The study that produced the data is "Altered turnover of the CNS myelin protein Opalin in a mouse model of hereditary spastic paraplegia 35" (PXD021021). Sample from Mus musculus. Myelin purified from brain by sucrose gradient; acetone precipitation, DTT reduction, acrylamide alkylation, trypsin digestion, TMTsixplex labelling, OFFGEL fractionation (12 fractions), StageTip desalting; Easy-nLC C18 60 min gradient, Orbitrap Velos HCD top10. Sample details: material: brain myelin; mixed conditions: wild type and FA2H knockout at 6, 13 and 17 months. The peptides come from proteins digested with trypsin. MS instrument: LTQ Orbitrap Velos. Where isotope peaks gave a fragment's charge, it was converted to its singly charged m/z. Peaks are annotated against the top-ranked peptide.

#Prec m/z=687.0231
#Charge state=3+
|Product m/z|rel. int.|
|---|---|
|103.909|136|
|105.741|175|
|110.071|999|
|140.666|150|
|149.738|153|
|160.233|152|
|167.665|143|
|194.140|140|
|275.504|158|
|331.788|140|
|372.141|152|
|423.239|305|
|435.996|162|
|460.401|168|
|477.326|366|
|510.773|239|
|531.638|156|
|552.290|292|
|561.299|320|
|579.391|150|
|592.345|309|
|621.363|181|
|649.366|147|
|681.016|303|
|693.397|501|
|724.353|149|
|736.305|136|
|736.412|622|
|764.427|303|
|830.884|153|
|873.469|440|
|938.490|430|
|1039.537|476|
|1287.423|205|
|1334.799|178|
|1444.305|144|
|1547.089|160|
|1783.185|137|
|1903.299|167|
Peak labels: y2 +TK(tmt) = 477.326, y3 +D = 592.345, y4 +T = 693.397, y5 +A = 764.427, y6 +C(pam) = 938.490, y7 +T = 1039.537, b4 = 736.412, b5 +H = 873.469, b6++ +F = 510.773, b7++ +T = 561.299, b7-H2O++ = 552.290, precursor-H2O+++ = 681.016, imm H = 110.071
Top candidate: (tmt)-EIYTHFTC(pam)ATDTK(tmt)
Posterior probability: 99%
PTMs: a TMT 6/10/11-plex tag on the N-terminus, propionamide on C8 and a TMT 6/10/11-plex tag on K13 | Chemical formula: C86[13C]8H145N19[15N]2O28S | Calculated monoisotopic mass: 2058.0498 Da | Precursor mass error: -1.1 ppm | Matched intensity: 57% | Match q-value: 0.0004 | Measured neutral mass: 2058.047 Da